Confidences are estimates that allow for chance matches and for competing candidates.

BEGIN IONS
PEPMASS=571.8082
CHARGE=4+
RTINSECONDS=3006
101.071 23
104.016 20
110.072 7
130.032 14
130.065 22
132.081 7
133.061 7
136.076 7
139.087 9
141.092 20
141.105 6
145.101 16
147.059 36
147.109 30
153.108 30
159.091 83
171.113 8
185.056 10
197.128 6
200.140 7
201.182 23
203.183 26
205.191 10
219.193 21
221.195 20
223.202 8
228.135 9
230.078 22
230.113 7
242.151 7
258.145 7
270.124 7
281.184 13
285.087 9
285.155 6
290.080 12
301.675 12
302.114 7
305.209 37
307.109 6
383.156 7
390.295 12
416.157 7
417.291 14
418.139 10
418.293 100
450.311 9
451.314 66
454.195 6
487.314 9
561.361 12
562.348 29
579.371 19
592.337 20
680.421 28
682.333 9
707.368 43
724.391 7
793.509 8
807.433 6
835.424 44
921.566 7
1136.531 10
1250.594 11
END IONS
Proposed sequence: (itraq8)-IC(pam)DQWDNLGALTQK(itraq8)
Certainty: probable, 90%
Molecular formula: C86[13C]14H162N26[15N]2O30S; Monoisotopic mass: 2283.2143 Da; Mass error: -4.6 ppm; Explained intensity: 58%; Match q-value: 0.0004; Observed mass: 2283.204 Da; Order not fixed by the main ion series: W5-D6, G9-A10
Peak assignments: 418.293: b_1 | 159.091: imm(W) | 451.314: y_1 | 835.424: b_4 | 707.368: b_3 | 305.209: tag ion | 562.348: y_2-NH3 | 680.421: y_3 | 101.071: imm(Q) | 230.078: internal-DN | 592.337: b_2 | 579.371: y_2 | 561.361: y_2-H2O | 390.295: a_1 | 290.080: internal-C(pam)D | 1250.594: b_7 | 418.139: internal-C(pam)DQ | 1136.531: b_6 | 228.135: internal-NL | 793.509: y_4 | 171.113: internal-LG | 302.114: internal-WD | 230.113: internal-TQ | 416.157: internal-WDN | 200.140: internal-NL-CO | 921.566: y_6 | 807.433: a_4 | 285.155: internal-NLG

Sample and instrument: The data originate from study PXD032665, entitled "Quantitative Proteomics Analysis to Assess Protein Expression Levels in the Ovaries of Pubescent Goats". Species of origin: Capra hircus. Recorded for this sample: strain: Anhui white goat; material: ovary; itraq mix: prepubertal and pubertal ovaries. Protease used: trypsin. Instrument of acquisition: Q Exactive HF.